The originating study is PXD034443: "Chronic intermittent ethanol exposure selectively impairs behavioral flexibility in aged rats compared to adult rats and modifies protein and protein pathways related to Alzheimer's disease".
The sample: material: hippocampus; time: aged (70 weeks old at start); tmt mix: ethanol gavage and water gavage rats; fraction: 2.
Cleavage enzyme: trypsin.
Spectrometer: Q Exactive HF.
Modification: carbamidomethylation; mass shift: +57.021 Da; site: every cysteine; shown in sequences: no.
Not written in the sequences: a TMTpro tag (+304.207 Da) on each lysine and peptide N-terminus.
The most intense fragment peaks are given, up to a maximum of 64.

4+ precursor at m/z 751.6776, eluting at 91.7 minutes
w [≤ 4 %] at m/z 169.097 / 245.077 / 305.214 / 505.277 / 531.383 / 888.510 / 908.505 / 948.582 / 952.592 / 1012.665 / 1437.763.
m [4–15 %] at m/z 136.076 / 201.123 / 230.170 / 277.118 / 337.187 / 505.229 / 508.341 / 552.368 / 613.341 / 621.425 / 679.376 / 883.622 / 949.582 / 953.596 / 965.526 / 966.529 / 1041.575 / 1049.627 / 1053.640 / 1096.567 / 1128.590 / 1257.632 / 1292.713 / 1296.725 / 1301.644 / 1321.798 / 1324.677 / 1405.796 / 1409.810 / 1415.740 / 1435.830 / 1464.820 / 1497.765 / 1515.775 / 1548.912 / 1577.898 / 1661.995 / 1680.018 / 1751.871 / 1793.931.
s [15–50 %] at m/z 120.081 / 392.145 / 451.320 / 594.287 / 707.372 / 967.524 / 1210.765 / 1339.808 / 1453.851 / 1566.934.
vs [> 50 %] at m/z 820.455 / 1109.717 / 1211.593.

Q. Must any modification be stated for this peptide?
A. Negative.

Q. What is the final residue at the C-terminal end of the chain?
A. Lysine [K].

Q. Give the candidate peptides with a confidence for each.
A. CEILFEDLLLNETPEKK
Confidence: confident

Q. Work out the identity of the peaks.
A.
120.081: immonium F
245.077: int(ED)
277.118: int(FE)
305.214: cleaved tag
392.145: int(FED)
451.320: y1+
505.229: int(LFED)
594.287: b2+
679.376: a3+
707.372: b3+
820.455: b4+
883.622: y2+
967.524: b5+
1012.665: y3+
1096.567: b6+
1109.717: y4+
1210.765: y5+
1211.593: b7+
1321.798: y6-H2O+
1324.677: b8+
1339.808: y6+
1435.830: y7-H2O+
1437.763: b9+
1453.851: y7+
1548.912: y8-H2O+
1566.934: y8+
1661.995: y9-H2O+
1680.018: y9+
1793.931: b12+

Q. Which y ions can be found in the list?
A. y1, y2, y3, y4, y5, y6, y7, y8 and y9.

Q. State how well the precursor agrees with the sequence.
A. Calculation gives m/z 751.6778, hence an error of -0.2 ppm.

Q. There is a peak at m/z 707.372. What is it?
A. The signal at m/z 707.372 corresponds to b3+, namely the first 3 residues (CEI), charge 1+.